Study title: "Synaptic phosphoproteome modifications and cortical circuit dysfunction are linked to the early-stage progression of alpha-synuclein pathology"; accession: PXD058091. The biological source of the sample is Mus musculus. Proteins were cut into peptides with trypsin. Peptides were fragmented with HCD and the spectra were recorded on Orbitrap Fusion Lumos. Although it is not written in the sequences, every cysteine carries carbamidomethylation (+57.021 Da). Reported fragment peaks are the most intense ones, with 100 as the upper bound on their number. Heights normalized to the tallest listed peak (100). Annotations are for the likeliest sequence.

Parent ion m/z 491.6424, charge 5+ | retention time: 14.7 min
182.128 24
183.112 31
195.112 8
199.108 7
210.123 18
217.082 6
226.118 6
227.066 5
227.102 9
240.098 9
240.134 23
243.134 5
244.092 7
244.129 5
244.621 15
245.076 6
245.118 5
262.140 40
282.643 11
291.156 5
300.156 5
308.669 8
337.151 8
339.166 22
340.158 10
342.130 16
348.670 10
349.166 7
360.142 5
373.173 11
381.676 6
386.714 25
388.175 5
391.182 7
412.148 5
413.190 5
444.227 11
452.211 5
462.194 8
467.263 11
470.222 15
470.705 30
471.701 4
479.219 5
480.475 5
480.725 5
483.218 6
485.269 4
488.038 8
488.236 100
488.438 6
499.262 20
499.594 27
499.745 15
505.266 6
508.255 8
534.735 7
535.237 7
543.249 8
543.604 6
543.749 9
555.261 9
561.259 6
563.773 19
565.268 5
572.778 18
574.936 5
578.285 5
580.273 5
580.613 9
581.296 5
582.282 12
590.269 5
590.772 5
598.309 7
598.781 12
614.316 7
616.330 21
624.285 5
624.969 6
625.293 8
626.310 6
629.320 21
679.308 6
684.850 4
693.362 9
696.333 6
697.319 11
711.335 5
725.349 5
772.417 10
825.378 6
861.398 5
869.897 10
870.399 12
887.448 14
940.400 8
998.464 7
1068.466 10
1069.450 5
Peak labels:
ion	m/z
a2	183.112
int(PE-CO)	199.108
int(DE-CO)	217.082
int(DE-H2O)	227.066
int(PE)	227.102
int(IE)	243.134
int(DQ)	244.092
y2-H2O	244.129
y4++	244.621
int(DE)	245.076
y2	262.140
b5-H2O++	282.643
y5-NH3++	300.156
y5++	308.669
b6-H2O++	340.158
int(PED)	342.130
b6++	349.166
y3-H2O	373.173
y7++	386.714
y3	391.182
y8++	444.227
b8-H2O++	462.194
y4-H2O	470.222
int(DQKI)	485.269
prec-H2O^5	488.038
y4	488.236
y9-NH3++	499.745
y13+++	505.266
y9++	508.255
y14+++	543.604
y10-H2O++	563.773
b5-NH3	565.268
y10++	572.778
b5	582.282
b10-H2O++	590.269
b10-H2O++ M+1	590.772
y5	616.330
y16+++	624.969
y11++	629.320
b6-H2O	679.308
y12-NH3++	684.850
y12++	693.362
b6	697.319
b12-H2O++	711.335
y7	772.417
b15++	870.399
y8	887.448
b9	1069.450
Putative peptide: [-17.0265]-QVEKNDEDQKIEQDGVKPEDK (prob. 90%)
Modified residues: cyclisation to pyroglutamate on the N-terminus
Elemental formula: C102H164N28O42
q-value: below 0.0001
From protein: Neuromodulin (Gap43, P06837)
Order not shown by the fragments: Q1-N5, D20-K21